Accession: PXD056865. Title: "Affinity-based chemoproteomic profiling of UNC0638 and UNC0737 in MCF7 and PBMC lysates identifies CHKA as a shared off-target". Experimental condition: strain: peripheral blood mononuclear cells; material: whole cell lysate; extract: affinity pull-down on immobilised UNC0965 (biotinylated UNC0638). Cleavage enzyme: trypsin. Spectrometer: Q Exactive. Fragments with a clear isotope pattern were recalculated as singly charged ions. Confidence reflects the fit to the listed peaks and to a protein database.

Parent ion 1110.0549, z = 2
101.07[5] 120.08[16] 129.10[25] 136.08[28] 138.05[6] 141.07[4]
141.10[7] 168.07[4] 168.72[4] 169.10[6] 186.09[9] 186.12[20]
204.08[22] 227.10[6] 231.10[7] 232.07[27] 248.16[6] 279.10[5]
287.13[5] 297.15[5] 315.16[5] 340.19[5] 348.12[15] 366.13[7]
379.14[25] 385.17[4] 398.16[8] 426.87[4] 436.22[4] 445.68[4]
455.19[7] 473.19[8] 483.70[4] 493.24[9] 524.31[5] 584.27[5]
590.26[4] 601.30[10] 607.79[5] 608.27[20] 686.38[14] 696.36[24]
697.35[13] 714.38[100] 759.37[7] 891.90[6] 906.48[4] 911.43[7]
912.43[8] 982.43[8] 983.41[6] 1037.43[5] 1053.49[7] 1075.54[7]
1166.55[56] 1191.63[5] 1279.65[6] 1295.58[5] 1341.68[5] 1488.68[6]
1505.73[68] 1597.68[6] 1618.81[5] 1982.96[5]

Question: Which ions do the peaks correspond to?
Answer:
101.07 Imm-Q
129.10 y1-H2O
186.09 b2
186.12 int. GK
227.10 int. PE
231.10 int. TE
248.16 y2
287.13 b3
297.15 int. EGK-H2O
315.16 int. EGK
340.19 int. IPE
398.16 b4-H2O
455.19 b5-H2O
473.19 b5
493.24 y4
524.31 int. PELLA
584.27 b6-NH3
590.26 y5-H2O
601.30 b6
608.27 y5
686.38 a7
696.36 b7-H2O
697.35 b7-NH3
714.38 b7
912.43 b18-NH3++
982.43 y9
1053.49 y10
1166.55 y11
1279.65 y12
1488.68 y14-NH3
1505.73 y14
1618.81 y15

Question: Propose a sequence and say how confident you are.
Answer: GQTEGKIPELLASGMVDNMTK (confidence 99%)

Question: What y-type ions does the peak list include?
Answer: y2, y4, y5, y9, y10, y11, y12, y14 and y15.

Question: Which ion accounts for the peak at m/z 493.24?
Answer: For m/z 493.24, the assignment is y4: the last 4 residues (NMTK), charge 1+.

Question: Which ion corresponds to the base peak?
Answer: The peak at m/z 714.38 belongs to b7, i.e. the first 7 residues (GQTEGKI), charge 1+.